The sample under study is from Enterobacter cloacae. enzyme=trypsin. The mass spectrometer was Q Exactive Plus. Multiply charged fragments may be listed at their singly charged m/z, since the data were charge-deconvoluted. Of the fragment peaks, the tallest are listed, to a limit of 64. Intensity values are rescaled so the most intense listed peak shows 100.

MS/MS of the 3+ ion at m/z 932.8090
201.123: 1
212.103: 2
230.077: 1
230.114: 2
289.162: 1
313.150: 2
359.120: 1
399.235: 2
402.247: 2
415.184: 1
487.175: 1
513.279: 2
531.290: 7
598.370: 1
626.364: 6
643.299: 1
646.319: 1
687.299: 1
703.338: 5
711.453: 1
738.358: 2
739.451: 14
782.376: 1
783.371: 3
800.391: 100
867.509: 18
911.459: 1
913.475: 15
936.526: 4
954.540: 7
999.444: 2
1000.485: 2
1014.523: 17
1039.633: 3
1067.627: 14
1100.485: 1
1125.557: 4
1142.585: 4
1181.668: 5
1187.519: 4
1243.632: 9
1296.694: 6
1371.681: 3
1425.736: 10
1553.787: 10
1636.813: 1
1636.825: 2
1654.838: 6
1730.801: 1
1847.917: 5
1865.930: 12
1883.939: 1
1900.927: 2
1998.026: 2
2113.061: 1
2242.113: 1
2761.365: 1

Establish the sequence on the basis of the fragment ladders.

The precursor ion (m/z 932.8090, charge 3+) has a neutral mass of 2795.405 Da.

y series read C-terminus first; origin at water plus a proton (19.018):
y2 289.162: +270.144 = maybe N + R; order not shown
y3 402.247: +113.085 = L/I
y4 531.290: +129.043 = E
y5 646.319: +115.029 = D
y6 703.338: +57.019 = G
y7 800.391: +97.053 = P
y8 913.475: +113.084 = L/I
y9 1014.523: +101.048 = T
y10 1142.585: +128.062 = Q
y11 1243.632: +101.047 = T
y12 1371.681: +128.049 = Q
How far from the last y ion to MH+? 1424.73 = a gap (residues unknown)

b series, N-terminal end first, starting from the mass of a proton (1.007):
b? 399.235: +398.228 = a gap (residues unknown)
b? 513.279: +114.044 = N
b? 626.364: +113.085 = L/I
b? 739.451: +113.087 = L/I
b? 867.509: +128.058 = Q
b? 954.540: +87.031 = S
b? 1067.627: +113.087 = L/I
b? 1181.668: +114.041 = N
b? 1296.694: +115.026 = D
b? 1425.736: +129.042 = E
b? 1553.787: +128.051 = Q
b? 1654.838: +101.051 = T
b? 1883.939: +229.101 = maybe Q + T; order not shown

These steps get as far as [398.228]NLLQSLNDEQTQTLPGDEL[270.144], leaving the gaps open. Each L may be isoleucine.

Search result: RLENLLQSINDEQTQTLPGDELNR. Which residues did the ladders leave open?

The gap of 398.228 is RLE, calculated 398.228.
The gap of 270.144 is NR, calculated 270.144.
Total: 2795.405 Da calculated, 2795.405 Da from the precursor.

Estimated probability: 99%
Marked peaks:
mz,ion
201.123,internal SI
212.103,internal QT-H2O
230.077,internal ND
230.114,internal QT
289.162,y(2)
359.120,internal NDE
399.235,b(3)
402.247,y(3)
415.184,internal GDEL
513.279,b(4)
531.290,y(4)
598.370,a(5)
626.364,b(5)
646.319,y(5)
703.338,y(6)
711.453,a(6)
739.451,b(6)
782.376,y(7)-H2O
783.371,y(7)-NH3
800.391,y(7)
867.509,b(7)
913.475,y(8)
936.526,b(8)-H2O
954.540,b(8)
1014.523,y(9)
1039.633,a(9)
1067.627,b(9)
1125.557,y(10)-NH3
1142.585,y(10)
1181.668,b(10)
1243.632,y(11)
1296.694,b(11)
1371.681,y(12)
1425.736,b(12)
1553.787,b(13)
1636.825,b(14)-H2O
1654.838,b(14)
1865.930,b(16)-H2O
1883.939,b(16)